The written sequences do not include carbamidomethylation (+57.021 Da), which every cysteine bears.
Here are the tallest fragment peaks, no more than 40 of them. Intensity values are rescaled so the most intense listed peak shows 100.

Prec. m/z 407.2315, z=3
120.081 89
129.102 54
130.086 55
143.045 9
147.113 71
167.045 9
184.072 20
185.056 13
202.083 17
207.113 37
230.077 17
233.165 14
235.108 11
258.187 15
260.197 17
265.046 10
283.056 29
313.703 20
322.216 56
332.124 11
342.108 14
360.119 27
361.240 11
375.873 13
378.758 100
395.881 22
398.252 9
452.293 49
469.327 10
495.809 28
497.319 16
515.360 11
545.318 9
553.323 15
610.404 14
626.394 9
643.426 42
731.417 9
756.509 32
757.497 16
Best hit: NDSFLQRVIK
Certainty: 0.99
PTMs: none
Formula: C54H90N16O16
Intensity explained: 74%
Source protein: UDP-glucuronosyltransferase 1A1 (UGT1A1, P22309)
Residues: 102-111
Species: Homo sapiens
Order not shown by the fragments: R7-V8
Explained peaks: imm F at 120.081, y1-H2O at 129.102, y1-NH3 at 130.086, y1 at 147.113, a2 at 202.083, int(SF-CO) at 207.113, b2 at 230.077, int(SF) at 235.108, y4^2 at 258.187, y2 at 260.197, y5-NH3^2 at 313.703, y5^2 at 322.216, y6^2 at 378.758, int(LQR) at 398.252, y7^2 at 452.293, y8^2 at 495.809, int(LQRV) at 497.319, int(FLQR) at 545.318, y9^2 at 553.323, y5-NH3 at 626.394, y5 at 643.426, y6 at 756.509

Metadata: Organism: Homo sapiens. Sample details: method: Q Exactive, LC-MS/MS. These are HCD spectra.